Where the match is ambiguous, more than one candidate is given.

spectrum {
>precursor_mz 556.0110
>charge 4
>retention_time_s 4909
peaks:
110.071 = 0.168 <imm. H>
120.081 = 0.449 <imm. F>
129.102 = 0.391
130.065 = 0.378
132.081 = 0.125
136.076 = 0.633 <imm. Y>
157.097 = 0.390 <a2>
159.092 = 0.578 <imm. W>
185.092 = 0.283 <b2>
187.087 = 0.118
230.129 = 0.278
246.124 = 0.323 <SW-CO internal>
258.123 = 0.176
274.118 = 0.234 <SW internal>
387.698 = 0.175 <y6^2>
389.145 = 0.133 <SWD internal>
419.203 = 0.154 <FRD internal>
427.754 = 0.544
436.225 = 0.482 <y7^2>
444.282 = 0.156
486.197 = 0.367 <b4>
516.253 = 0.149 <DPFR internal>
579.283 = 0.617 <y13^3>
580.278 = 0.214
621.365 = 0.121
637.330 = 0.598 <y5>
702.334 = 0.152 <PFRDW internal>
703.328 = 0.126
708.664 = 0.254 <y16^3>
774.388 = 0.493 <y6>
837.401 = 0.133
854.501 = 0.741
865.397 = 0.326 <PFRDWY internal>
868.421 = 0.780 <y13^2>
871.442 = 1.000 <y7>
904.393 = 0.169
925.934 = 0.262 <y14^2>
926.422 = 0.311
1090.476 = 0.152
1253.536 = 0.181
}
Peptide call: PSWDPFRDWYPHSRLFD
Certainty: probable, 90%
Other contenders: n/a
PTMs: none
Chemical formula: C106H137N27O27
Calculated mass: 2220.0177 Da
Precursor error: -1.3 ppm
Intensity explained: 68%
Bonds covered: 7 of 16
Taxon: Homo sapiens
Neutral mass: 2220.015 Da
Order not shown by the fragments: P5-Y10, S13-D17

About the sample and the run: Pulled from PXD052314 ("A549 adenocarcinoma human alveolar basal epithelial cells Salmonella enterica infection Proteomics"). Organisms in this study: Escherichia coli and Homo sapiens. Experimental condition: strain: A549; material: cells. The spectra come from peptides that were not subjected to protease digestion. Instrument: Orbitrap Exploris 480; fragmentation: HCD.